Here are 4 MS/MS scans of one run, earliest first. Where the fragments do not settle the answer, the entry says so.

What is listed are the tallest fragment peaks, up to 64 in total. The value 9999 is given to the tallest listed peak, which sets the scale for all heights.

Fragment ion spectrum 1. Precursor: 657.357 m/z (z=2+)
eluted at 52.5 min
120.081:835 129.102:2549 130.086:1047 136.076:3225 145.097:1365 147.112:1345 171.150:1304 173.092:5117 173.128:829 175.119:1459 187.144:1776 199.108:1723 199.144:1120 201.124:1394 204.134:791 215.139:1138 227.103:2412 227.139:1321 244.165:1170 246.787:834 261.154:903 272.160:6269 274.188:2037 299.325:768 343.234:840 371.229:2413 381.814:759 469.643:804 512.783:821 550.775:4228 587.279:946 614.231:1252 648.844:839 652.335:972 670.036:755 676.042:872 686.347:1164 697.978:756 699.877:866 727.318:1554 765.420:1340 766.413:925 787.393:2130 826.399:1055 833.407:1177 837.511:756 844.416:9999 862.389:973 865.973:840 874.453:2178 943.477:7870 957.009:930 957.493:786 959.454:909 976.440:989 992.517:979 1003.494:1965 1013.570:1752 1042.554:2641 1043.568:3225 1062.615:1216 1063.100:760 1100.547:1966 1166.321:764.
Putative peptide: TAVVVGTVTD[Dehydrated]DVR
Probability: 0.40
Competing matches: TAVVVGTVTDD[Dehydrated]VR 0.40; TAVVVGTVT[Dehydrated]DDVR 0.10
The peaks do not settle the modification site.
Labelled peaks, taking the likeliest candidate:
145.097 → a2
171.150 → internal VV-28
173.092 → b2
173.128 → internal TV-28
175.119 → y1
199.144 → internal VV
201.124 → internal TV
244.165 → a3
272.160 → b3
274.188 → y2
343.234 → a4
371.229 → b4
587.279 → y5
648.844 → p-17^2+
686.347 → y6
787.393 → y7
826.399 → y8-18
844.416 → y8
943.477 → y9
1042.554 → y10

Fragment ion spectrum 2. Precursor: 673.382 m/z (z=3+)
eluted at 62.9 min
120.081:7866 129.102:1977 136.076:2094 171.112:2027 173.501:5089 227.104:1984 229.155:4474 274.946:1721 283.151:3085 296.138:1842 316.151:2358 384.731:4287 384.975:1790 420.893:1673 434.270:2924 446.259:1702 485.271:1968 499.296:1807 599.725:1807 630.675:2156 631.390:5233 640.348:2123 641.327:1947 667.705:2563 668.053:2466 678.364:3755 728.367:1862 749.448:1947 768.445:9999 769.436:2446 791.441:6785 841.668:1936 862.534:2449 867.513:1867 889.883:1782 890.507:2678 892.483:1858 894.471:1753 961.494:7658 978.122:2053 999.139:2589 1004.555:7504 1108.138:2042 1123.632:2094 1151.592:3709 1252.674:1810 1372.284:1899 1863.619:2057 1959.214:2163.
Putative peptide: [Formyl]-APIRPDIVNFVHTNLRK
Probability: 0.25
Competing matches: none close
Labelled peaks:
120.081 → imm(F)
129.102 → y1-18
384.731 → y6^2+
434.270 → y7^2+
631.390 → y5
667.705 → p-17^3+
678.364 → b6
768.445 → y6
791.441 → b7
867.513 → y7
890.507 → b8
1004.555 → b9

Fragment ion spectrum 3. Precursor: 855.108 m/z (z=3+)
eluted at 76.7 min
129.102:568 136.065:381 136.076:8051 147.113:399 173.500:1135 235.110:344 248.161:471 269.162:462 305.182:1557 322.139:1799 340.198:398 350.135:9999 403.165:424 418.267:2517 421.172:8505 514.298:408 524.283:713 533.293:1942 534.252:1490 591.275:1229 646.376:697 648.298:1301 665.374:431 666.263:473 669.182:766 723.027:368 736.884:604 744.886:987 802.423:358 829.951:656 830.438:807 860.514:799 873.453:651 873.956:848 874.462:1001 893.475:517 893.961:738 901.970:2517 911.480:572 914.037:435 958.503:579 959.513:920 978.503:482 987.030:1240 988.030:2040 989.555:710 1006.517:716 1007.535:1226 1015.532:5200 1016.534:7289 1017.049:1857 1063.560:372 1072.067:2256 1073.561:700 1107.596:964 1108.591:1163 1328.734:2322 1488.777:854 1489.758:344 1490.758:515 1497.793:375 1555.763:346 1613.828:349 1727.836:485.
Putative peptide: [Formyl]-SAYALGGLGSGIC[Carbamidomethyl]PNKETLIDLGTK
Probability: 0.90
Competing matches: none close
Labelled peaks:
129.102 → y1-18
136.076 → imm(Y)
147.113 → y1
235.110 → internal AY
248.161 → y2
305.182 → y3
322.139 → a3
340.198 → internal PNK
350.135 → b3
403.165 → b4-18
418.267 → y4
421.172 → b4
533.293 → y5
534.252 → b5
591.275 → b6
646.376 → y6
648.298 → b7
744.886 → y13^2+
829.951 → y15^2+
860.514 → y8
873.453 → y16^2+
873.956 → y16^2+ isotope
874.462 → y16^2+ 2nd isotope
901.970 → y17^2+
958.503 → y18^2+
978.503 → y19-17^2+
987.030 → y19^2+
989.555 → y9
1006.517 → y20-18^2+
1015.532 → y20^2+
1063.560 → y21-17^2+
1072.067 → y21^2+
1107.596 → y22^2+
1328.734 → y12
1488.777 → y13

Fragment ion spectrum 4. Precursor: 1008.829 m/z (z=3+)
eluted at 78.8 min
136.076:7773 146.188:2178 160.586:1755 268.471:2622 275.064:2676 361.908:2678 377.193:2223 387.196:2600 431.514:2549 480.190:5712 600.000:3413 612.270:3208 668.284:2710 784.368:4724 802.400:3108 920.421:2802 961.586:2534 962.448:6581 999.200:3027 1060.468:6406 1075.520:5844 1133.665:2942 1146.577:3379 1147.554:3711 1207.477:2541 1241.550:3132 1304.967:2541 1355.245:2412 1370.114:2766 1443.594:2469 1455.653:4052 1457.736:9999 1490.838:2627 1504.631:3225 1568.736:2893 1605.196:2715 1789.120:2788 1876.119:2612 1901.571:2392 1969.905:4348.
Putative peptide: [Formyl]-ADHQPLTEASYVNLPTIALC[Carbamidomethyl]NTDSPLR
Probability: 0.35
Competing matches: none close
Labelled peaks:
136.076 → imm(Y)
480.190 → b4
612.270 → b11-18^2+
784.368 → b14^2+
802.400 → y7
920.421 → b8
962.448 → y8
1060.468 → b10-18
1075.520 → y9
1146.577 → y10
1241.550 → b11
1457.736 → y13

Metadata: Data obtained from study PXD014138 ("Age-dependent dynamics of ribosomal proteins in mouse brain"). Derived from Mus musculus. The sample: strain: CD-1 IGS. Digest: trypsin. Instrument = Orbitrap Fusion.